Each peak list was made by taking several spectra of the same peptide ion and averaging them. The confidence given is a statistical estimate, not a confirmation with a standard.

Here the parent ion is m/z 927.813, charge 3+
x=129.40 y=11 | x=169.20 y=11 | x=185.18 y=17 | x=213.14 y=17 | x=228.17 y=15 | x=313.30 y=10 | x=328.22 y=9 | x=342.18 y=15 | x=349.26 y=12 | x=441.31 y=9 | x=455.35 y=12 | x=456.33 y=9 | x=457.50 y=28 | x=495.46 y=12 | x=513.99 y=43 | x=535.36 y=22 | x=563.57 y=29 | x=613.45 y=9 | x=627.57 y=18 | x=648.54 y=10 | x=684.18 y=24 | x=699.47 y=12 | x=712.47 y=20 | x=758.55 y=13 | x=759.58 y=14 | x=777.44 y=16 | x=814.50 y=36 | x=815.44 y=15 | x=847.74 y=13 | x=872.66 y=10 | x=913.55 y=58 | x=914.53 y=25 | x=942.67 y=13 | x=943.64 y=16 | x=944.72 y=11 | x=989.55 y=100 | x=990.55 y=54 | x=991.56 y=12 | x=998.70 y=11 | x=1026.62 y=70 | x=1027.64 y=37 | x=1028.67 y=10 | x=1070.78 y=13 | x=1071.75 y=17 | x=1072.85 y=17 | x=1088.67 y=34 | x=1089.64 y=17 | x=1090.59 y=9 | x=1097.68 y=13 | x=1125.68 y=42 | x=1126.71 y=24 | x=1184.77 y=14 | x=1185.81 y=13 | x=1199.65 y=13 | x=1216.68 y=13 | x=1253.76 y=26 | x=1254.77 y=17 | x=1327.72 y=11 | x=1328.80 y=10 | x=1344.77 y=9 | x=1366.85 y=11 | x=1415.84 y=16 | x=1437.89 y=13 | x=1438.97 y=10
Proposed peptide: RPTSAADDVLVQLAQQVPDELWAMK
P(correct): 0.99
Also possible: none
Modifications: none | Chemical formula: C122H197N33O39S | Matched intensity: 72% | Bonds covered: 15 of 24 | Order not shown by the fragments: R1-D7, P18-D19, A23-K25
Fragment matches: y8 (989.55), b10 (1026.62), b9 (913.55), y8 M+1 (990.55), b10++ (513.99), b11 (1125.68), b10 M+1 (1027.64), b8 (814.50), y9 (1088.67), b11++ (563.57), b9++ (457.50), b12 (1253.76), b9 M+1 (914.53), b13++ (684.18), b11 M+1 (1126.71), y4 (535.36), b12++ (627.57), y9 M+1 (1089.64), b12 M+1 (1254.77), y12 (1415.84), y6 (777.44), b8 M+1 (815.44), y6-H2O (759.58), a11 (1097.68), y10 (1216.68), b14 (1437.89), y10-NH3 (1199.65), b16++ (847.74), y3 (349.26), b7 (699.47), y11-NH3 (1327.72), b13 (1366.85), y11-NH3 M+1 (1328.80), b14 M+1 (1438.97), y5 (648.54), y11 (1344.77)

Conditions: Organism(s): Zea mays. Acquired with HCD fragmentation. Fragment tolerance: 0.5 m/z.